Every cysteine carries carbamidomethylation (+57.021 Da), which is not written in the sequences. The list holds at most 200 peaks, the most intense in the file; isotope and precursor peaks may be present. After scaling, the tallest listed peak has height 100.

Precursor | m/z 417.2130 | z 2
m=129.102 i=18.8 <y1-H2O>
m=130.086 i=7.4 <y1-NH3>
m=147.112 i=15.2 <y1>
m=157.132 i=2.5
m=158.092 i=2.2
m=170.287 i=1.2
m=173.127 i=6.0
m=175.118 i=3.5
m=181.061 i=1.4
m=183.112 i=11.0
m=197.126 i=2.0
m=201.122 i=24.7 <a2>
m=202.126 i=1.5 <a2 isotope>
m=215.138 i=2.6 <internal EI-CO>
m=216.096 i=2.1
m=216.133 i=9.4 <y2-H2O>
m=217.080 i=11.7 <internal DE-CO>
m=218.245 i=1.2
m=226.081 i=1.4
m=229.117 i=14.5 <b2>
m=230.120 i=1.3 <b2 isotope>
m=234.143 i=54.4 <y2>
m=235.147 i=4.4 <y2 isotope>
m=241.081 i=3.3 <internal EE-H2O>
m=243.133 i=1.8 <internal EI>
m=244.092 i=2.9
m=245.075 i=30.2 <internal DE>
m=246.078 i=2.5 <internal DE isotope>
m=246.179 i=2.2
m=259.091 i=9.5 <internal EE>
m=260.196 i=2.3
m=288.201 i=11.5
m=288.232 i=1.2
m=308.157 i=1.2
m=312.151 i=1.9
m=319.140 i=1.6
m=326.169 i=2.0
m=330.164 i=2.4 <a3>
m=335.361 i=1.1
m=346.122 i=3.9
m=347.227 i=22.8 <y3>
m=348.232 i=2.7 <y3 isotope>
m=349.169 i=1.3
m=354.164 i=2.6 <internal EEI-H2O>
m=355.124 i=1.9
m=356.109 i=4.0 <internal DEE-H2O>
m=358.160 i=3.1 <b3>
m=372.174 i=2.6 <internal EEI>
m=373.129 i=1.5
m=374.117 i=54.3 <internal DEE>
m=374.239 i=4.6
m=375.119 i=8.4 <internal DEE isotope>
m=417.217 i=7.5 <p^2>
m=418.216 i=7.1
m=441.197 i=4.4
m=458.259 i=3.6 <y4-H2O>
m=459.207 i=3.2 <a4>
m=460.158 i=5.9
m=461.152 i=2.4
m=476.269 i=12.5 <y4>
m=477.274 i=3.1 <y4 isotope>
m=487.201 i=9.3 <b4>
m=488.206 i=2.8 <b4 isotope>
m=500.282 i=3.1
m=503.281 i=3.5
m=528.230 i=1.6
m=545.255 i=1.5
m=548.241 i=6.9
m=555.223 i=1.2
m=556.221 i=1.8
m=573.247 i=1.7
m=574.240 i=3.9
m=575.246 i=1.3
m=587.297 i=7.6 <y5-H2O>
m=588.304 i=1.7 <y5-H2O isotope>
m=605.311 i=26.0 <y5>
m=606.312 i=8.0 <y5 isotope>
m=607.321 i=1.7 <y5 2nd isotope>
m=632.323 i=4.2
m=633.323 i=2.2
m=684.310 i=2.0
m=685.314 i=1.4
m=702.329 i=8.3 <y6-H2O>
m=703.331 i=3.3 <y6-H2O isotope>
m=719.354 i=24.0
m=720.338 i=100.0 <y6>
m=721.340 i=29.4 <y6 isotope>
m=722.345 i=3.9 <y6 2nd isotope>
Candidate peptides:
1. IDEEISK (99%)
Mods: none; Theoretical neutral mass: 832.4178 Da; Share of listed intensity explained: 78%; Bonds covered: 6 of 6; Observed mass: 832.411 Da; Residues the ladder does not order: none

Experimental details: Proteins were digested with trypsin. Instrument: Orbitrap Exploris 480, HCD.